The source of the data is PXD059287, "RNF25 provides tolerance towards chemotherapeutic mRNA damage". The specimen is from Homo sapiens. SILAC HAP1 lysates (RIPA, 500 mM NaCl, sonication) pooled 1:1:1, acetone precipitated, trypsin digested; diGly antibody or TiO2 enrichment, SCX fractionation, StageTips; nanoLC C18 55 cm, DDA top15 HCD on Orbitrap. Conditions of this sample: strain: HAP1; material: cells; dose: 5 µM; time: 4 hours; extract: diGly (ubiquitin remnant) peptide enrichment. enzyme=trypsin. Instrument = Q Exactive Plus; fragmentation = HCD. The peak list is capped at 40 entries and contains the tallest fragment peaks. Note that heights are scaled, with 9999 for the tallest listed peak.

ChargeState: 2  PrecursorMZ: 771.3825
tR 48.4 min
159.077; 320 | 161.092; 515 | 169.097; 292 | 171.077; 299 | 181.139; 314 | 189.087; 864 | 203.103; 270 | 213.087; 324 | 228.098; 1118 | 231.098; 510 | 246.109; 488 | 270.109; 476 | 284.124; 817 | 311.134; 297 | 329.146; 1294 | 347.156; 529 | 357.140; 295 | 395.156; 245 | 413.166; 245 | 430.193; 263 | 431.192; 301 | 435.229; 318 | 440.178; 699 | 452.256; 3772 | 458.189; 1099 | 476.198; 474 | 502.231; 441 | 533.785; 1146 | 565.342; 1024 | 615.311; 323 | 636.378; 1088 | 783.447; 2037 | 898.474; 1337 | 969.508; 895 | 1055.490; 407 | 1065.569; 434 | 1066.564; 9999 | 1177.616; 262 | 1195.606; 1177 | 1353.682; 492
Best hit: TSGTEPADFALPSSR(+6) - 99%
Mods: a heavy SILAC label on R15
Monoisotopic mass: 1540.7465 Da
Error: +2.6 ppm
Share of listed intensity explained: 91%
From protein: TP53-binding protein 1 (TP53BP1, Q12888)
Protein's organism: Homo sapiens
Observed mass: 1540.750 Da
Order taken from the database: T1-S2, P12-S14
Assigned peaks: 1066.56: y10; 452.26: y4; 783.45: y7; 898.47: y8; 329.15: b4-H2O; 1195.61: y11; 533.79: y10(2+); 228.10: b3-H2O; 458.19: b5-H2O; 636.38: y6; 565.34: y5; 969.51: y9; 189.09: b2; 284.12: int PAD; 347.16: b4; 161.09: a2; 231.10: int TE; 1353.68: y13; 246.11: b3; 476.20: b5; 502.23: int PADFA; 213.09: int TE-H2O; 615.31: int PADFAL; 159.08: int GT; 435.23: y4-NH3; 181.14: y1; 431.19: int PADF; 171.08: b2-H2O; 169.10: int PA; 203.10: int TE-CO; 413.17: int EPAD